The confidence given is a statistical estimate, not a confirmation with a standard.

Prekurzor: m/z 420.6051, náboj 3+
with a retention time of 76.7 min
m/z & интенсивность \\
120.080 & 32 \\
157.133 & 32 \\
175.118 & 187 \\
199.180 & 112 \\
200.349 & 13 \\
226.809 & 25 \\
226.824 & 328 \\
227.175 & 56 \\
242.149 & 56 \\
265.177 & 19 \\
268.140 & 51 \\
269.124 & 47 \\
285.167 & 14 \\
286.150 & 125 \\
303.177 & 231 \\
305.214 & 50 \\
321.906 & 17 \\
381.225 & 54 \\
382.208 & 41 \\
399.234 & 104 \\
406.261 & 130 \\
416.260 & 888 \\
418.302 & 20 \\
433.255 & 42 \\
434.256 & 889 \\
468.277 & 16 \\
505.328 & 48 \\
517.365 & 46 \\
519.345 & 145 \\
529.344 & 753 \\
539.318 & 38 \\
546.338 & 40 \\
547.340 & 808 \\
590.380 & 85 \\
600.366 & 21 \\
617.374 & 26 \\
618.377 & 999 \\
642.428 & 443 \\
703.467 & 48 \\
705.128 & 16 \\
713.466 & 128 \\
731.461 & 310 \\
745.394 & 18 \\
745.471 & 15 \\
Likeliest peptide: [TMTpro]-EIALILQR (tentative, 50%); [TMTpro]-EIAIILQR (tentative, 50%)
These differ only by I and L, which have the same mass.
Neutral mass: 1258.793 Da
Assignments, assuming the first:
ion	m/z
b3	618.38
b1	434.26
y3	416.26
b2	547.34
y4	529.34
y5	642.43
b4	731.46
y2	303.18
y1	175.12
a2	519.35
a1	406.26
y6	713.47
y2-NH3	286.15
int. LI-CO	199.18
y3-NH3	399.23
a3	590.38
int. LQ	242.15
int. LI	227.18
cleaved tag	305.21
a4	703.47
b3-H2O	600.37
y4^2	265.18
y2-H2O	285.17

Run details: Enzymatic digestion was performed using trypsin. Recorded on Orbitrap Fusion Lumos.